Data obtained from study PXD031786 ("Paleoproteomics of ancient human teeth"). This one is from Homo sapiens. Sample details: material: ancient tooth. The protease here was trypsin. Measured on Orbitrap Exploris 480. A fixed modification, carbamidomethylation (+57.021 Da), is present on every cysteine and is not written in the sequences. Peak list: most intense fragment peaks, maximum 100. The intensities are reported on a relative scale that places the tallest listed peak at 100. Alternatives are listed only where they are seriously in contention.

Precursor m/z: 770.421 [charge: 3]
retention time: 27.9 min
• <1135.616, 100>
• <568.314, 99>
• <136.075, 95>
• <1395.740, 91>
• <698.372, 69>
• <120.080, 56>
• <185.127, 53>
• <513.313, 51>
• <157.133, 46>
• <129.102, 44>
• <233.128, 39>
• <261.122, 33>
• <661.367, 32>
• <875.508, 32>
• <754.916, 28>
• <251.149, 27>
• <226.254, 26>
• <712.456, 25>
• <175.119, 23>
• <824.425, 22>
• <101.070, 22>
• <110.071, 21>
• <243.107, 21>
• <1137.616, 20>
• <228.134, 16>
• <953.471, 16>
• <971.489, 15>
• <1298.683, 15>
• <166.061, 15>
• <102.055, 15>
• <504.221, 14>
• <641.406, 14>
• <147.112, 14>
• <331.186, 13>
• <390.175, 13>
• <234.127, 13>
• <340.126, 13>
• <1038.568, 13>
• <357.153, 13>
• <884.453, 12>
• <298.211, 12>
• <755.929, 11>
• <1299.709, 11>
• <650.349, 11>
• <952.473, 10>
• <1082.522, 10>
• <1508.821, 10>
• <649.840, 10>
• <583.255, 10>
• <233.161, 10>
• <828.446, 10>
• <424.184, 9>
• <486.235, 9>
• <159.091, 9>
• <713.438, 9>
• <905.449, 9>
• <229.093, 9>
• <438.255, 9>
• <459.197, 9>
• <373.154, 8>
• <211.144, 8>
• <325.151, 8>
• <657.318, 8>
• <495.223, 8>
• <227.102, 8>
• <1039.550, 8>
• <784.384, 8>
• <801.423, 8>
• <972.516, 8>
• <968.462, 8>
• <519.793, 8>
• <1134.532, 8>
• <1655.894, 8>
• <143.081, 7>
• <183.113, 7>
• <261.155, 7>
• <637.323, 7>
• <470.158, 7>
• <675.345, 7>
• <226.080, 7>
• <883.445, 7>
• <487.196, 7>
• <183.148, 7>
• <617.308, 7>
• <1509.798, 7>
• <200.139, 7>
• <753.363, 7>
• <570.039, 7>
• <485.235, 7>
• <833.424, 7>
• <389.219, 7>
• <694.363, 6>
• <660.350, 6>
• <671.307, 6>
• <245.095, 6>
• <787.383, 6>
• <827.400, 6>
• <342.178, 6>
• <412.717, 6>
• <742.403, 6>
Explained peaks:
- 175.119: y1+
- 513.313: y5+
- 641.406: y6+
- 875.508: y8+
- 438.255: y8++
- 1038.568: y9+
- 519.793: y9++
- 1135.616: y10+
- 568.314: y10++
- 1298.683: y11+
- 649.840: y11++
- 1395.740: y12+
- 698.372: y12++
- 1508.821: y13+
- 754.916: y13++
- 1655.894: y14+
- 828.446: y14++
- 185.127: b2+
- 298.211: b3+
- 801.423: b7+
- 637.323: b6-NH3+
- 157.133: a2+
- 143.081: internal AA
- 183.148: internal LP-CO
- 200.139: internal AK
- 211.144: internal LP
- 228.134: internal IN
- 229.093: internal NN
- 233.128: internal PY-CO
- 243.107: internal NQ
- 261.122: internal PY
- 342.178: internal INN
- 357.153: internal NNQ
- 389.219: internal QFL
- 390.175: internal NQF
- 424.184: internal YPY
- 495.223: internal PYYA
- 504.221: internal NNQF
- 101.070: imm Q
- 120.080: imm F
- 136.075: imm Y
Candidates: {"ALINNQFLPYPYYAKPAAVR": "99%"}
Theoretical neutral mass: 2308.2368 Da; Bonds covered: 12 of 19; Protein match: Kappa-casein (CSN3, P02668); Position in protein: 70-89; Measured neutral mass: 2308.241 Da; Termini: one end was not made by the enzyme; Residues the ladder does not order: A1-L2, N4-Q6, Y13-A14, P16-V19